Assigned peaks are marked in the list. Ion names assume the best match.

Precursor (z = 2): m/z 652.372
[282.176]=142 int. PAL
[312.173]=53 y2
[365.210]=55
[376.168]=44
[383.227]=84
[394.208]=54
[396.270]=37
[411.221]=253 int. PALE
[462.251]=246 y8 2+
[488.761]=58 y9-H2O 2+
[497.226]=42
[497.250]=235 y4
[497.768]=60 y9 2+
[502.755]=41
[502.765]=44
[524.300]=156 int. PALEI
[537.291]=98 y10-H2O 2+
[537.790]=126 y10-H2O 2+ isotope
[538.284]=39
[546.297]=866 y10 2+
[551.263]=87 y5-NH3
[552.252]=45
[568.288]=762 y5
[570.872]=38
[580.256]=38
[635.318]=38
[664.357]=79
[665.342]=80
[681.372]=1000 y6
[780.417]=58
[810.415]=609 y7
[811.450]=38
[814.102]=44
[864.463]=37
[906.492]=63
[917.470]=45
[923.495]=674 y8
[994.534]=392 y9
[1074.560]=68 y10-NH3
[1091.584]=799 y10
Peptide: IVPALEIANAHR, 99%
Molecular formula: C58H98N18O16
Calculated monoisotopic mass: 1302.7408 Da
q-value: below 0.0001
Observed mass: 1302.729 Da
Specificity: one end was not made by the enzyme
Residues the ladder does not order: I1-V2, N9-A10, H11-R12

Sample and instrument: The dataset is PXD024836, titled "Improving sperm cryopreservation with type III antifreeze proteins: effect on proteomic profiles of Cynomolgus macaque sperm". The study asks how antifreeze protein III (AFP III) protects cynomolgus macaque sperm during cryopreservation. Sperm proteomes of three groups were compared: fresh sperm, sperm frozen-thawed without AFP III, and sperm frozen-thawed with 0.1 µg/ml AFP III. Sample conditions: organism: Macaca fascicularis; material: sperm. Proteolytic enzyme: trypsin. Instrument = timsTOF Pro.